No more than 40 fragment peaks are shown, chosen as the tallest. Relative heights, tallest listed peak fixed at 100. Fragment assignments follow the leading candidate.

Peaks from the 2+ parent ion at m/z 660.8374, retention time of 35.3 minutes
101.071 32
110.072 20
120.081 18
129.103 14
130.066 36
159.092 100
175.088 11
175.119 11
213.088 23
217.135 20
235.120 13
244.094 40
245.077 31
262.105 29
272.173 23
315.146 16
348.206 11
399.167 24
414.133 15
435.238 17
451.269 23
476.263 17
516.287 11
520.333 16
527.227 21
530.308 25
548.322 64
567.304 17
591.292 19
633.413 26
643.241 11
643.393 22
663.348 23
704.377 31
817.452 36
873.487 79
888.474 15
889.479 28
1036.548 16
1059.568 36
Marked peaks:
- 101.071: immonium Q
- 110.072: immonium H
- 159.092: immonium W
- 213.088: internal-PD
- 235.120: internal-PH
- 244.094: y(2)-H2O
- 245.077: y(2)-NH3
- 262.105: y(2)
- 315.146: internal-WQ
- 348.206: b(3)
- 399.167: internal-PDW
- 435.238: b(4)
- 451.269: internal-HSLL
- 527.227: internal-PDWQ
- 530.308: b(5)-H2O
- 548.322: b(5)
- 643.241: y(5)-NH3
- 643.393: b(6)-H2O
- 873.487: b(8)
- 1059.568: b(9)
What it could be: {"LPHSLLPDWQD": 0.99}
Modified residues: none | Molecular formula: C61H89N15O18 | Precursor mass error: +7.0 ppm | Species: Nitratidesulfovibrio vulgaris | Measured neutral mass: 1319.660 Da | Residues whose order the peaks leave open: L1-H3, L6-D8, Q10-D11

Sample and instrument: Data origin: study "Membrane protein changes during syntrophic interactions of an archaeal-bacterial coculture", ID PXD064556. The study's record names Nitratidesulfovibrio vulgaris str. Hildenborough and Methanococcus maripaludis S2. Conditions of this sample: material: whole cells; medium: CCMA medium, anaerobic, 37 °C; time: stationary phase. The peptides come from proteins digested with trypsin. Spectra from Orbitrap Exploris 480, fragmentation method HCD.